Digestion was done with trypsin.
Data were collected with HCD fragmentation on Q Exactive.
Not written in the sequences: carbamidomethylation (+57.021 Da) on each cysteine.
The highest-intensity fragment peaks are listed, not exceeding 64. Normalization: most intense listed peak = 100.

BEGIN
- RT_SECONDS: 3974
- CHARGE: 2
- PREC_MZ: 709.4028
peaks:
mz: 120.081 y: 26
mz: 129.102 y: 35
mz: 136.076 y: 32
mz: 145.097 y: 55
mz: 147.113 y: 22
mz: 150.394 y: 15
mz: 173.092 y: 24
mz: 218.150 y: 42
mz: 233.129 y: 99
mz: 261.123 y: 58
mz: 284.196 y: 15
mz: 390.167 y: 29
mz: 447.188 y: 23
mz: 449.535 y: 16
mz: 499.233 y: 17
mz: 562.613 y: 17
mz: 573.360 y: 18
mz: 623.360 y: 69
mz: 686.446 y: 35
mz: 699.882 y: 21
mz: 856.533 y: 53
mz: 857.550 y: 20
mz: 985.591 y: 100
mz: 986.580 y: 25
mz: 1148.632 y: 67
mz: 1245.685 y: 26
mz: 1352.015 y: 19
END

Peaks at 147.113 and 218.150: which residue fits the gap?
With a residue mass of 71.037, alanine (A) matches the gap of 71.037.

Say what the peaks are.
147.113 is y1, 218.150 is y2, 573.360 is y5, 686.446 is y6, 985.591 is y9, 623.360 is y11^2+, 173.092 is b2, 129.102 is y1-H2O, 145.097 is a2, 233.129 is int. PY-CO, 261.123 is int. PY, 284.196 is int. GIL, 390.167 is int. PYE, 447.188 is int. PYEG, 136.076 is Y immonium

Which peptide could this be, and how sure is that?
TAPYEGILELLAK, probability 99%

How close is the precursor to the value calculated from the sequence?
The mass error is +3.3 ppm, as the calculated m/z is 709.4005.